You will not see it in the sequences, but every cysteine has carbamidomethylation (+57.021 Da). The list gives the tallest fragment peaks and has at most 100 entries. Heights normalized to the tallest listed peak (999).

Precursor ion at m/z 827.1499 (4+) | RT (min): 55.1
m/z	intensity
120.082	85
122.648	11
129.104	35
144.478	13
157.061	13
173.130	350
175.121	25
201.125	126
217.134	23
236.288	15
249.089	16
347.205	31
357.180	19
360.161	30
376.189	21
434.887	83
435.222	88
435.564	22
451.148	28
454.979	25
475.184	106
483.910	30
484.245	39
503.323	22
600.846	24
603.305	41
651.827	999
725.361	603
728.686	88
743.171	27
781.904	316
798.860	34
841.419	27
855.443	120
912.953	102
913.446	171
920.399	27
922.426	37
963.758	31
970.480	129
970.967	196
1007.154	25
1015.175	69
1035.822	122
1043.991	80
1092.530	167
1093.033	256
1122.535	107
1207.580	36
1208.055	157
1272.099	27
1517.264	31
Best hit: SISSM(ox)ELKTEPFDDFLFPASSRPSGSETAR
Probability correct: 90%
Other possibilities: none
Mods: oxidation on M5; Calculated monoisotopic mass: 3304.5558 Da; Intensity explained: 82%; Cleavages seen: 13 of 29; Protein: Protein c-Fos (FOS, P01100); Organism: Homo sapiens; Precursor neutral mass: 3304.570 Da; Stretches of unproven order: S1-I2, S3-K8, T9-E10, A19-E27, T28-A29
Marked peaks: 120.082 (immonium F), 173.130 (a2), 175.121 (y1), 201.125 (b2), 347.205 (y3), 357.180 (b4-H2O), 376.189 (internal-DFL), 434.887 (y13^3), 435.222 (y13^3 13C), 475.184 (internal-PFDD), 483.910 (y14^3), 484.245 (y14^3 13C), 603.305 (y12^2), 651.827 (y13^2), 725.361 (y14^2), 728.686 (y20^3), 781.904 (y15^2), 798.860 (b14^2), 855.443 (y16^2), 912.953 (y17^2), 913.446 (y17^2 13C), 970.480 (y18^2), 1035.822 (y28^3), 1043.991 (y19^2), 1092.530 (y20^2), 1093.033 (y20^2 13C), 1122.535 (b10), 1207.580 (y22^2)

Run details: The origin of the sample is Homo sapiens. The digesting enzyme was trypsin. Note that fragmentation was by HCD.